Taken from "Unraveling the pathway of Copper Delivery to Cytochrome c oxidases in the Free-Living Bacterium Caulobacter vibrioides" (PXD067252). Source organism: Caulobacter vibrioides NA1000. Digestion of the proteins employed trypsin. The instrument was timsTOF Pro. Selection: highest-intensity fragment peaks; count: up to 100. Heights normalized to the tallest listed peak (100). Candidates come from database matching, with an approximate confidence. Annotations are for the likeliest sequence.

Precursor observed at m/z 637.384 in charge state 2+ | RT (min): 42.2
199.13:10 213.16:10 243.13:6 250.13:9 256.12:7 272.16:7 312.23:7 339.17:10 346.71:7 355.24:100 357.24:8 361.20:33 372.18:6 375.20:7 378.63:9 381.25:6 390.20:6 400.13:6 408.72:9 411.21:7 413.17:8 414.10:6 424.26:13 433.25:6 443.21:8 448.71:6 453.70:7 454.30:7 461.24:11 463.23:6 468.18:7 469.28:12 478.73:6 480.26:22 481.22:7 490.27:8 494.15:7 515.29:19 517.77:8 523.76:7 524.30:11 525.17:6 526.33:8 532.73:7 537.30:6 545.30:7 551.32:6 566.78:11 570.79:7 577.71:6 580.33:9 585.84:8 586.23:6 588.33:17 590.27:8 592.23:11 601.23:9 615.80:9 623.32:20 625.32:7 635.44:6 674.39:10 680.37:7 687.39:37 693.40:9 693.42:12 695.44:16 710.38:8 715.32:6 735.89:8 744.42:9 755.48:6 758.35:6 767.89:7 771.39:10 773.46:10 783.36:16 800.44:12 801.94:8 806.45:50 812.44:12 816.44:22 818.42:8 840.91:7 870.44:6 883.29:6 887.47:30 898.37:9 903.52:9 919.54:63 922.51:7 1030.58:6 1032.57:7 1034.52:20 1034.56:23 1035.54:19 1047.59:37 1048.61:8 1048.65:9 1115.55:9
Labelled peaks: 355.24 is b3, 919.54 is y8, 806.45 is y7, 1047.59 is y9, 480.26 is y4, 515.29 is y9-H2O 2+, 695.44 is b6, 469.28 is internal IQIN, 524.30 is y9 2+, 674.39 is y6-H2O, 346.71 is y6 2+, 1030.58 is y9-NH3, 463.23 is y4-NH3
Leading candidate: IIQINLVGTFR (99%)
Modified residues: none
Backbone bonds with an ion: 6 of 10
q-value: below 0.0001
Protein: 3-hydroxyacyl CoA dehydrogenase (CCNA_00123, A0A0H3C4J0)
Residues whose order the peaks leave open: G8-R11